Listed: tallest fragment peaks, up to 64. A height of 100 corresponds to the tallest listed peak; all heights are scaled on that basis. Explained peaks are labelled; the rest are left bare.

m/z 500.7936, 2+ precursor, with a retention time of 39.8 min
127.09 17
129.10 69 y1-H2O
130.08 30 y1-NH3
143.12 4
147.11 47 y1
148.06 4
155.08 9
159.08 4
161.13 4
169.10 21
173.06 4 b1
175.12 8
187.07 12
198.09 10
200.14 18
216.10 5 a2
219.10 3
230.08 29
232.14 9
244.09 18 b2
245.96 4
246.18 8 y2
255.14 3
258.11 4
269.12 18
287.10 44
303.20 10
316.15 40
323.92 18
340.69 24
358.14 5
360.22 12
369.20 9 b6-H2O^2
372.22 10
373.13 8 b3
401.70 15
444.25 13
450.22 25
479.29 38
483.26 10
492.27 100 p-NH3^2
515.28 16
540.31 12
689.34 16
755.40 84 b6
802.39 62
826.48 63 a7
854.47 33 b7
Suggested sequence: [Carbamyl]-EAELRLVK - 55%; alternatively LLAERDGVK - 5%
More than one peptide fits the precursor and some of the fragments.
Neutral mass: 999.573 Da

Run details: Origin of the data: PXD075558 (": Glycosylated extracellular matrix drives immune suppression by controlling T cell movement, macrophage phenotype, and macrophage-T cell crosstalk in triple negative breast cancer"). The sample was prepared from Homo sapiens. Protein digestion was performed with trypsin. Data were collected on Q Exactive.